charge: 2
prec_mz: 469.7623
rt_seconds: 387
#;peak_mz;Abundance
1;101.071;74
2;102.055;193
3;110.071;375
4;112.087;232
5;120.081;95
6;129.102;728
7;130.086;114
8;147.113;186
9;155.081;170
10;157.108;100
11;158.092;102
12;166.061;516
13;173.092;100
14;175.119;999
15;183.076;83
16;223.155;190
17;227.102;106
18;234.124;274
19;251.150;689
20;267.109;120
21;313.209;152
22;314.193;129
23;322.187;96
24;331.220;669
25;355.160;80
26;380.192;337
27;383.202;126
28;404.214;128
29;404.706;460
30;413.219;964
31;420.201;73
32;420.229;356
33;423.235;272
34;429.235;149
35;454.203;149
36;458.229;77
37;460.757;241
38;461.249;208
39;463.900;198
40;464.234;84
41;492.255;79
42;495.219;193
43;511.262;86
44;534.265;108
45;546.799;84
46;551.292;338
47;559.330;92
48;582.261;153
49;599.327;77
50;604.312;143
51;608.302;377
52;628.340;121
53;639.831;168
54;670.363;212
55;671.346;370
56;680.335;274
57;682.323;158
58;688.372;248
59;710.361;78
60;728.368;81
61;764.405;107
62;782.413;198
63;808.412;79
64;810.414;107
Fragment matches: 175.119: y1+, 331.220: y2+, 559.330: y4+, 688.372: y5+, 413.219: y6++, 251.150: b2+, 380.192: b3+, 608.302: b5+, 764.405: b6+, 157.108: y1-H2O+, 158.092: y1-NH3+, 313.209: y2-H2O+, 314.193: y2-NH3+, 670.363: y5-H2O+, 671.346: y5-NH3+, 808.412: y6-NH3+, 404.214: y6-H2O++, 404.706: y6-NH3++, 223.155: a2+, 460.757: precursor-H2O++, 461.249: precursor-NH3++, 267.109: internal HE, 495.219: internal HELD, 102.055: immonium E, 110.071: immonium H, 112.087: immonium R-NH3
Peptide call: IHELDRR (confidence 0.99)
Modified residues: none
Formula: C39H67N15O12
Matched intensity: 56%
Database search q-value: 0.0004
From protein: Coiled-coil domain-containing protein 69 (CCDC69, A6NI79)
Location: 192-198
Species: Homo sapiens
Precursor neutral mass: 937.510 Da
Apparently also in the isolation window: EADRQKEQTFR/3 at m/z 469.90, with 322.187: y2+, 423.235: y3+, 551.292: y4+, 680.335: y5+, 728.368: b6+

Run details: The sample was prepared from Homo sapiens. Sample details: material: right atrium biopsy; clinical group: mitral valve regurgitation; fraction: 6. The proteins were cleaved with trypsin. Run on Q Exactive, fragmented with HCD.